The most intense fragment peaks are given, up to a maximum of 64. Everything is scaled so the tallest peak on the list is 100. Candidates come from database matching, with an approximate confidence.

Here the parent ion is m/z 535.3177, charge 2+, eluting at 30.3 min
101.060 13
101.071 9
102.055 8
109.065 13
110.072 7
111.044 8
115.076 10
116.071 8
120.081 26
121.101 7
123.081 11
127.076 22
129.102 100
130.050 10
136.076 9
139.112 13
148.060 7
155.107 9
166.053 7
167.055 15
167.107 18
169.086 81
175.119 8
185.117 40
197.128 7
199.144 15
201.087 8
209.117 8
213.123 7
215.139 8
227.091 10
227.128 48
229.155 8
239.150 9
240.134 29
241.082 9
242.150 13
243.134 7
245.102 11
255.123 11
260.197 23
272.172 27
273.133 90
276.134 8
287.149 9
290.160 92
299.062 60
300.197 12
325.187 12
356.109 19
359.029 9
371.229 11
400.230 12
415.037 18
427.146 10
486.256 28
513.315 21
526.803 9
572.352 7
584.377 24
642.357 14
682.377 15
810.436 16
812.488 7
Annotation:
  101.071 Imm-Q
  102.055 Imm-E
  240.134 b(2)-18
  260.197 y(2)
  371.229 b(3)
  486.256 b(4)
  526.803 prec-17^2
  584.377 y(5)
  682.377 b(6)
  810.436 b(7)
  812.488 y(7)
Assignment: KELDPVQKL
Reliability: good, 90%
Alternatives: none close
Chemical formula: C48H84N12O15; Precursor mass error: +2.7 ppm; Matched intensity: 15%; Bond coverage: 5 of 8; Measured neutral mass: 1068.621 Da

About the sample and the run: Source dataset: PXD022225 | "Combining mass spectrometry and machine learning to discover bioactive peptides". The specimen is from Mus musculus. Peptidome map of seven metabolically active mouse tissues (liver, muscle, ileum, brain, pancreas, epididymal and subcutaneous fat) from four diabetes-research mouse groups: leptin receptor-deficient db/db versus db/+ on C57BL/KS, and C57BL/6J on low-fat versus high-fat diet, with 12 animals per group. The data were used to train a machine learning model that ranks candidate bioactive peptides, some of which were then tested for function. Sample conditions: material: brain; strain: C57BL/KS; genotype: Lepr db/+; health: lean control; time: age 15 weeks. Digestion: none; peptides measured without protease treatment. The fragments were produced by HCD.